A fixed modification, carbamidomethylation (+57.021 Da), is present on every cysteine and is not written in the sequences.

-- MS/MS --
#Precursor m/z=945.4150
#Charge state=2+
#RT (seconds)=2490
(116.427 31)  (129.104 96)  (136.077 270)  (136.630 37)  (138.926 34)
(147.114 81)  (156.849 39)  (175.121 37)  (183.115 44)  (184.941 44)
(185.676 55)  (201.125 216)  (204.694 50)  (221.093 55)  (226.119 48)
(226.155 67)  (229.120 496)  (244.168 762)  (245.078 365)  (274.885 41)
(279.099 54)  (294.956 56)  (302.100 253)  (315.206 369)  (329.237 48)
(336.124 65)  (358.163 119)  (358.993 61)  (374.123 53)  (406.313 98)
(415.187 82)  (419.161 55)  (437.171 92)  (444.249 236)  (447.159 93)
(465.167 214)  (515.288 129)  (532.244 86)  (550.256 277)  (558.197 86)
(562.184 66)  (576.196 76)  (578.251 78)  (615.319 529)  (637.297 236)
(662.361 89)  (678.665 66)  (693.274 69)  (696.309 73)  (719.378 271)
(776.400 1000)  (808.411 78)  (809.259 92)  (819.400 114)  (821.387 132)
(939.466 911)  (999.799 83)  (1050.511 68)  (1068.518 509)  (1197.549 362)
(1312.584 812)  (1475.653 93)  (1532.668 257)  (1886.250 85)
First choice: LDEGYDEEYGGFAEAPK
Estimated probability: 0.99
Modifications: none
Elemental formula: C84H116N18O32
Calculated monoisotopic mass: 1888.8003 Da
Error: +8.0 ppm
Share of listed intensity explained: 76%
Bonds covered: 15 of 16
Taxon: Homo sapiens
Precursor neutral mass: 1888.815 Da
Labelled peaks:
mz,ion
147.114,y1 +K
244.168,y2 +P
315.206,y3 +A
444.249,y4 +E
515.288,y5 +A
662.361,y6 +F
719.378,y7 +G
776.400,y8 +G
939.466,y9 +Y
1068.518,y10 +E
1197.549,y11 +E
1312.584,y12 +D
1475.653,y13 +Y
1532.668,y14 +G
229.120,b2 +LD
358.163,b3 +E
415.187,b4 +G
578.251,b5 +Y
693.274,b6 +D
129.104,y1-H2O
226.155,y2-H2O
1050.511,y10-H2O
201.125,a2
550.256,a5
221.093,int(GY)
245.078,int(DE)
279.099,int(YD)
302.100,int(DEG)
336.124,int(GYD)
374.123,int(DEE)
465.167,int(DEGY)
136.077,immonium Y

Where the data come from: The sample material stems from Homo sapiens. The technique used to fragment the peptides was HCD.